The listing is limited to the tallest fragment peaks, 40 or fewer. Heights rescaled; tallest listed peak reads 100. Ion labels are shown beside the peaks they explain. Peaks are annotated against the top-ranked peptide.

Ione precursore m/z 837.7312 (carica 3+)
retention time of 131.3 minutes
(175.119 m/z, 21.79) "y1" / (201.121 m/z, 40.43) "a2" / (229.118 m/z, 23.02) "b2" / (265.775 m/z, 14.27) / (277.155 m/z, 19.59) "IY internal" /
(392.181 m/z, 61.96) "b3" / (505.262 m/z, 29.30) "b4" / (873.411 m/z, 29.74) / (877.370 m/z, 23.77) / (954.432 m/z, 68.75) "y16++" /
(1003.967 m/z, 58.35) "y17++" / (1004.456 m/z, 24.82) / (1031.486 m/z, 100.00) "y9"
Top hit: DIYLVYSPEREDPGNPNFETR (0.90)
Mods: none
Elemental formula: C111H163N29O38
Error: +0.2 ppm
Matched intensity: 82%
Cleavages seen: 6 of 20
Protein match: UDP-N-acetyl-D-glucosamine 6-dehydrogenase (wbpA, G3XD94)
Protein positions: 157-177
Observed mass: 2510.172 Da
Order not shown by the fragments: D1-I2, Y6-D12, P13-T20

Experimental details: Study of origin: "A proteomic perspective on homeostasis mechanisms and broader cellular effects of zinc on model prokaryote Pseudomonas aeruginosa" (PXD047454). Taxon: Pseudomonas aeruginosa PAO1. Experimental condition: material: cells; medium: M9 minimal medium; time: 16 h (mid-log phase). Cleavage enzyme: trypsin. The mass spectrometer used for acquisition was Q Exactive.